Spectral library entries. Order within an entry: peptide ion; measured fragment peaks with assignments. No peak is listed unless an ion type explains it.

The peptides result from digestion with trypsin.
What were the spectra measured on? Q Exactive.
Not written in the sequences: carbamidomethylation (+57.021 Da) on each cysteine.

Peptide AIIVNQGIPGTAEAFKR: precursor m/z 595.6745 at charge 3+
-----
120.081:1.67 = F immonium
155.082:1.84 = internal PG
157.134:24.27 = a2
175.119:7.26 = y1
185.129:21.15 = b2
185.165:6.57 = internal IV-CO
186.088:3.56 = internal QG
213.160:3.50 = internal IV
214.119:1.79 = internal VN
243.109:15.61 = internal NQ
298.213:7.06 = b3
299.172:3.19 = internal QGI
300.131:12.17 = internal NQG
327.165:1.54 = internal PGTA
399.196:1.41 = internal VNQG
413.214:1.33 = internal NQGI
456.207:1.09 = internal PGTAE
521.321:5.51 = y4
650.357:1.77 = y5
721.401:3.88 = y6
822.443:1.52 = y7
861.460:1.95 = y8-H2O
879.464:7.17 = y8
958.510:6.70 = y9-H2O
959.495:3.72 = y9-NH3
976.522:100.00 = y9
1146.620:4.74 = y11
-----
Est. probability: 99%

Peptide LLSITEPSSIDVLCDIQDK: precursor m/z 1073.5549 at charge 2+
-----
129.102:7.37 = y1-H2O
173.129:49.10 = internal LS-CO
185.092:14.37 = internal PS
197.129:14.61 = internal IT-H2O
199.181:80.08 = a2
201.124:49.29 = internal LS
213.087:17.03 = internal TE-H2O
215.139:16.98 = internal IT
227.176:81.15 = b2
231.098:25.90 = internal TE
254.114:8.44 = internal PSS-H2O
262.140:8.19 = y2
272.124:7.04 = internal PSS
276.066:10.69 = internal CD
284.161:35.35 = internal SIT-H2O
296.198:100.00 = b3-H2O
302.172:23.49 = internal SIT
314.209:61.67 = b3
326.171:15.48 = internal ITE-H2O
328.187:5.64 = internal IDV
344.182:23.35 = internal ITE
372.187:16.49 = y3-H2O
373.174:19.38 = y3-NH3
389.149:25.07 = internal LCD
390.199:10.77 = y3
431.212:7.18 = internal SITE
488.215:6.03 = internal DVLC
500.235:37.18 = internal PSSID
503.281:21.75 = y4
599.303:7.24 = internal PSSIDV
618.310:21.00 = y5
778.343:50.98 = y6
891.429:41.28 = y7
990.493:27.49 = y8
1105.516:31.71 = y9
1218.606:7.44 = y10
1305.629:6.53 = y11
1392.650:7.75 = y12
1471.681:6.17 = y13-H2O
1489.719:69.53 = y13
-----
Est. probability: 99%

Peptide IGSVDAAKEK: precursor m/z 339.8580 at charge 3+
-----
129.102:100.00 = y1-H2O
130.087:6.90 = y1-NH3
143.118:4.77 = a2
147.113:8.29 = y1
171.113:4.80 = b2
240.135:15.10 = b3-H2O
258.109:3.90 = internal DAA
258.145:15.97 = b3
271.177:1.91 = internal AAK
273.665:1.73 = y5++
276.156:12.13 = y2
286.139:4.41 = internal VDA
302.134:2.77 = internal SVD
311.173:2.32 = internal AKE-H2O
329.182:4.38 = internal AKE
359.156:1.43 = internal GSVD
386.244:1.54 = y3-H2O
400.219:7.19 = internal AAKE
404.252:12.50 = y3
475.289:14.73 = y4
528.314:1.31 = y5-H2O
546.326:22.71 = y5
614.308:1.28 = b7
643.340:4.06 = y6-H2O
644.328:2.10 = y6-NH3
661.351:57.81 = y6
760.418:4.53 = y7
-----
Est. probability: 99%

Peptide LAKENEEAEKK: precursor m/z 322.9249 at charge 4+
-----
101.108:1.78 = K immonium
102.056:35.38 = E immonium
129.103:100.00 = y1-H2O
130.086:8.71 = y1-NH3
147.112:10.53 = y1
257.198:2.95 = y2-H2O
275.208:10.43 = y2
293.667:2.57 = y5-H2O++
386.241:2.54 = y3-H2O
404.252:2.65 = y3
443.225:2.22 = b8++
475.288:12.62 = y4
604.330:2.95 = y5
-----
Est. probability: 99%